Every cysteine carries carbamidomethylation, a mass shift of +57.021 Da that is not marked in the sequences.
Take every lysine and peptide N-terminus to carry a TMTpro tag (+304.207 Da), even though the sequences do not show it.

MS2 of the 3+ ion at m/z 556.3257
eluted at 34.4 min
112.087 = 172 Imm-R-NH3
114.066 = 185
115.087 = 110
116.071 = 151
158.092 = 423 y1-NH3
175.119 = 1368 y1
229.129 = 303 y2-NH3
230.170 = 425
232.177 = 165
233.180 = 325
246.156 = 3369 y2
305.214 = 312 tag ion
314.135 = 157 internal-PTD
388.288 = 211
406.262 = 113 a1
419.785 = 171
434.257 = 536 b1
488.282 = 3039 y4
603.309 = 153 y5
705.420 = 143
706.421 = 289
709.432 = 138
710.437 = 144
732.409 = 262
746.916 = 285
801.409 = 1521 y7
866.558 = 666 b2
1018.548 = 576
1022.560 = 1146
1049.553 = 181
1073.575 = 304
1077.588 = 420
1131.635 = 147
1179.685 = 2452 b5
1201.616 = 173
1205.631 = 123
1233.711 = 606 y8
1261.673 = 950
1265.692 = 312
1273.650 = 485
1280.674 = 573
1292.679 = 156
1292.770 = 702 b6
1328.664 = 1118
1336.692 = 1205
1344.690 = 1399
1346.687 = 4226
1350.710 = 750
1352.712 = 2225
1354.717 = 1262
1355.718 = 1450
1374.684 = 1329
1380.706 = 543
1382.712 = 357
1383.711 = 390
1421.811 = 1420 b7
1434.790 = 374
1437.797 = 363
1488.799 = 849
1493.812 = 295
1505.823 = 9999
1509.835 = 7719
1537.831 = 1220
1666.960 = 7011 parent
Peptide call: EKPTDLEAR
Chance of being right: 99%
Mods: only the fixed ones; Elemental formula: C60[13C]14H125N15[15N]4O23; Precursor error: +0.4 ppm; Explained intensity: 35%; Backbone bonds with an ion: 7 of 8; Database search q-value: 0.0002; Source protein: Neurofibromin (Nf1, P97526); Location: 479-487

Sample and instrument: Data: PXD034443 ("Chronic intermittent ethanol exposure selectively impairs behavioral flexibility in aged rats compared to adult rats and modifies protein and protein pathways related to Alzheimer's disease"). In terms of species, the sample is from Rattus norvegicus. Experimental condition: material: hippocampus; time: aged (70 weeks old at start); tmt mix: ethanol gavage and water gavage rats; fraction: 21. enzyme=trypsin. Instrument for these spectra: Q Exactive HF.